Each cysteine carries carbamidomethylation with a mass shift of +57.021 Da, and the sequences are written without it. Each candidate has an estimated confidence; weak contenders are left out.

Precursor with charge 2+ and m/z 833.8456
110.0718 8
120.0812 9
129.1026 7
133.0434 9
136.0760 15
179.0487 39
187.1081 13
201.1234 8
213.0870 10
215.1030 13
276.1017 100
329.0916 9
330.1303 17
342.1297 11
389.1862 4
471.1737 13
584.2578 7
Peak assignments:
179.0487: y1+ +C
276.1017: y2+ +P
389.1862: y3+ +L
215.1030: b2+ +DV
330.1303: b3+ +D
187.1081: a2+
213.0870: int. PD
342.1297: int. PDE
471.1737: int. PDEE
584.2578: int. PDEEL
133.0434: imm C(cam)
136.0760: imm Y
Assignment: DVDIDSYPDEELPC [90%]
Modified residues: only the fixed ones
Monoisotopic mass: 1665.6716 Da
Share of listed intensity explained: 86%
Backbone bonds with an ion: 5 of 13
Source protein: Thrombospondin-4 (THBS4, F7E0P3)
Protein positions: 464-477
Taxon: Equus caballus

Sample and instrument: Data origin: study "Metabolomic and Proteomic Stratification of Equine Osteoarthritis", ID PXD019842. Sampled organism(s): Equus caballus. Conditions of this sample: material: synovial fluid; extract: ProteoMiner depleted. enzyme=trypsin. The mass spectrometer used for acquisition was Q Exactive.